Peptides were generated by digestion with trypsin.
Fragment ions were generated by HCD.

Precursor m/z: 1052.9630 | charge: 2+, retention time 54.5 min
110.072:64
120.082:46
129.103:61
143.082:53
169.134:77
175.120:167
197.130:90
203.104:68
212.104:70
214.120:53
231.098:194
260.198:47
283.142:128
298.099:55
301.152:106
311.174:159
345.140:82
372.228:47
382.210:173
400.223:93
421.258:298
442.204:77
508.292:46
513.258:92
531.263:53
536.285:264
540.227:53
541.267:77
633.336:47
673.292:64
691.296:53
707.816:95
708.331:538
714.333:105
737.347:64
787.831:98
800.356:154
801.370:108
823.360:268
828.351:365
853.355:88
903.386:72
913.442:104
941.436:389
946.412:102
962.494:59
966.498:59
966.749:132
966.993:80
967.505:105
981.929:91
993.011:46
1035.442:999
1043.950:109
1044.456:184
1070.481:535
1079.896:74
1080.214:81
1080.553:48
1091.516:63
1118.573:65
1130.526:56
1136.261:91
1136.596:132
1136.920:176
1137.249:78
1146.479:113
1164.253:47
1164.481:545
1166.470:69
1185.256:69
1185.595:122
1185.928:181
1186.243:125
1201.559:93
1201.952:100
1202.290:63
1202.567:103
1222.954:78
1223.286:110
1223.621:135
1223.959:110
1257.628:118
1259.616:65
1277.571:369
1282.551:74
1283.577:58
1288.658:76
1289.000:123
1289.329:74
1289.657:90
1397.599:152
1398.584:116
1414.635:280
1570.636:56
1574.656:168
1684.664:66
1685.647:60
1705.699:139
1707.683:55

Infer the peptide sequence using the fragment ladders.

For precursor m/z 1052.9630 and charge 2+: neutral mass 2103.911 Da.

y ladder, starting at 19.018 for water plus a proton, read from the C-terminus:
y1 175.120: +156.102 = R
y3 421.258: +246.138 = maybe F + V; order not shown
y4 536.285: +115.027 = D
y6 708.331: +172.046 = maybe D + G; order not shown
y7 823.360: +115.029 = D
y9 1035.442: +212.082 = maybe D + P; order not shown
y10 1164.481: +129.039 = E
y11 1277.571: +113.090 = L/I
y12 1414.635: +137.064 = H
y13 1574.656: +160.021 = C(+57.02)
y14 1705.699: +131.043 = M
Gap from the last y ion to MH+: 399.22 = a stretch that the mass alone does not identify

b ions in order from the N-terminus, measured from a proton (1.007):
b2 143.082: +142.075 = tentatively A + A
b3 214.120: +71.038 = A
b4 301.152: +87.032 = S
b5 400.223: +99.071 = V
b6 531.263: +131.040 = M
b7 691.296: +160.033 = C(+57.02)
b8 828.351: +137.055 = H
b9 941.436: +113.085 = L/I
b10 1070.481: +129.045 = E
b12 1282.551: +212.070 = maybe D + P; order not shown
b 1684.664: +402.113 = a stretch that the mass alone does not identify
Spacing between the final b ion and MH+ minus water: 402.24 = a stretch that the mass alone does not identify

Result: <gap 142.075>ASVMC(cam)HLE<gap 212.070>D<gap 172.046>D<gap 246.138>R, incomplete where a mass is shown. Leu and Ile weigh the same, so both are written L.

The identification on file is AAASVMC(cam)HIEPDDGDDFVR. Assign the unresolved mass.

AA accounts for the 142.075 gap (calc. 142.074).
PD accounts for the 212.070 gap (calc. 212.080).
GD accounts for the 172.046 gap (calc. 172.048).
FV accounts for the 246.138 gap (calc. 246.137).
Total: 2103.899 Da calculated, 2103.911 Da from the precursor.

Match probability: 99%
Fragment ions:
110.072 → immonium H
120.082 → immonium F
143.082 → b2
175.120 → y1
214.120 → b3
283.142 → b4-H2O
298.099 → int C(cam)H
301.152 → b4
372.228 → a5
382.210 → b5-H2O
400.223 → b5
421.258 → y3
513.258 → b6-H2O
531.263 → b6
536.285 → y4
540.227 → int C(cam)HIE
673.292 → b7-H2O
691.296 → b7
707.816 → y12^2
708.331 → y6
787.831 → y13^2
800.356 → a8
823.360 → y7
828.351 → b8
853.355 → y14^2
913.442 → a9
941.436 → b9
946.412 → y16^2
981.929 → y17^2
1035.442 → y9
1043.950 → p-H2O^2
1044.456 → p-NH3^2
1070.481 → b10
1146.479 → y10-H2O
1164.481 → y10
1277.571 → y11
1282.551 → b12
1397.599 → b13
1414.635 → y12
1574.656 → y13
1684.664 → b16
1705.699 → y14